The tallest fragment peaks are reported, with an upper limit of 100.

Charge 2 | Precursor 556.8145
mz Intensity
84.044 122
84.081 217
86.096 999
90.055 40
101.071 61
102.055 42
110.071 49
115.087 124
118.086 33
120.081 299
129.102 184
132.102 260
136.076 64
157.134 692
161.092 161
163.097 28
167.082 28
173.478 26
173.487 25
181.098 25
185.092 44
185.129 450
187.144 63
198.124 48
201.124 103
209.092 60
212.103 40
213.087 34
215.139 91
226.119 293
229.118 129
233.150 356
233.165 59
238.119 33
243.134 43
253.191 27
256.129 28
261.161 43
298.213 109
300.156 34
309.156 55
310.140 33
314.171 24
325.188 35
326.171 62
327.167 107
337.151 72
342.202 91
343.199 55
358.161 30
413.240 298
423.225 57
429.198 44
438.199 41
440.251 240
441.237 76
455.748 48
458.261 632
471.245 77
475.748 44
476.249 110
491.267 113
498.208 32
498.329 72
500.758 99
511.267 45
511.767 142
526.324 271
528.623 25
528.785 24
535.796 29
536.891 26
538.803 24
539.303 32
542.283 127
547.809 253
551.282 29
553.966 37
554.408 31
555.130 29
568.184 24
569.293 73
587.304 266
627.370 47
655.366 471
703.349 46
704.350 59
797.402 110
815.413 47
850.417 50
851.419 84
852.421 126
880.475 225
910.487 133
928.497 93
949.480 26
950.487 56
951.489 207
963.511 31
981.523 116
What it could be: {"AILDIEPQTL": "99%"}
Precursor mass error: +1.8 ppm | Bonds covered: 7 of 9 | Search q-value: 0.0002 | Source protein: 55 kDa erythrocyte membrane protein (MPP1, Q00013) | Position in protein: 376-385 | Species: Homo sapiens | Observed mass: 1111.614 Da | Order not shown by the fragments: A1-I2, P7-Q8
Annotated peaks: imm(E-H2O) 84.044, imm(L/I) 86.096, imm(Q) 101.071, imm(E) 102.055, y1 132.102, a2 157.134, b2 185.129, PQ-CO internal 198.124, LD-CO internal 201.124, y2-H2O 215.139, PQ internal 226.119, LD internal 229.118, y2 233.150, IE internal 243.134, b3 298.213, PQT-H2O internal 309.156, PQT internal 327.167, ILD internal 342.202, y3-H2O 343.199, DIE internal 358.161, b4 413.240, y4-H2O 440.251, y4-NH3 441.237, y4 458.261, LDIE internal 471.245, a5 498.329, b5 526.324, parent-H2O²⁺ 547.809, y5-H2O 569.293, y5 587.304, a6 627.370, b6 655.366, y7-H2O 797.402, y7 815.413, b8 880.475, y8-H2O 910.487, y8 928.497, b9-H2O 963.511, b9 981.523

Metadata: The sample was obtained from Homo sapiens. The peptides were not produced by a protease digestion step. Acquisition: HCD on Orbitrap Fusion.